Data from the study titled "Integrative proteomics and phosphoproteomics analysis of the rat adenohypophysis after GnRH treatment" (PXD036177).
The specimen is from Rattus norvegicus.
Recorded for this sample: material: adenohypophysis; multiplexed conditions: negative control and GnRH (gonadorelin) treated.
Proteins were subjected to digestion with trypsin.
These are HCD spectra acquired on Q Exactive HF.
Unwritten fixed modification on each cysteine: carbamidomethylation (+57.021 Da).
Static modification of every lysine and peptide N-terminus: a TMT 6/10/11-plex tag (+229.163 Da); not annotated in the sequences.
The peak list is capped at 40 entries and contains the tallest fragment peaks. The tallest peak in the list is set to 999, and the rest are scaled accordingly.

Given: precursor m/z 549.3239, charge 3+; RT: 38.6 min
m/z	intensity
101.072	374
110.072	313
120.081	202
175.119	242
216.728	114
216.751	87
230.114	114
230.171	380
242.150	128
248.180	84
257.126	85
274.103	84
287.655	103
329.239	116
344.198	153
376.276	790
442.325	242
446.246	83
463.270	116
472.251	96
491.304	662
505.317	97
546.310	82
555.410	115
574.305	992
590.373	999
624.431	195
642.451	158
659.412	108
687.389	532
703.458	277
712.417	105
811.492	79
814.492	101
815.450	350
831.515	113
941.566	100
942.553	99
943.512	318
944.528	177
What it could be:
- DTQLQQIVDK, probability 0.99
Modified residues: only the fixed ones; Formula: C66[13C]8H126N16[15N]2O23; Error: +2.8 ppm; Bonds covered: 8 of 9; From protein: Calcineurin subunit B type 1 (Ppp3r1, P63100); Protein positions: 126-135; Precursor neutral mass: 1644.950 Da; Stretches of unproven order: D1-T2
Ion assignments: 101.072 = imm. Q | 230.114 = internal-TQ | 230.171 = whole tag | 242.150 = internal-QL | 257.126 = internal-QQ | 376.276 = y1 | 446.246 = b2 | 491.304 = y2 | 546.310 = a3 | 574.305 = b3 | 590.373 = y3 | 687.389 = b4 | 703.458 = y4 | 814.492 = y5-17 | 815.450 = b5 | 831.515 = y5 | 941.566 = y6-18 | 942.553 = y6-17 | 943.512 = b6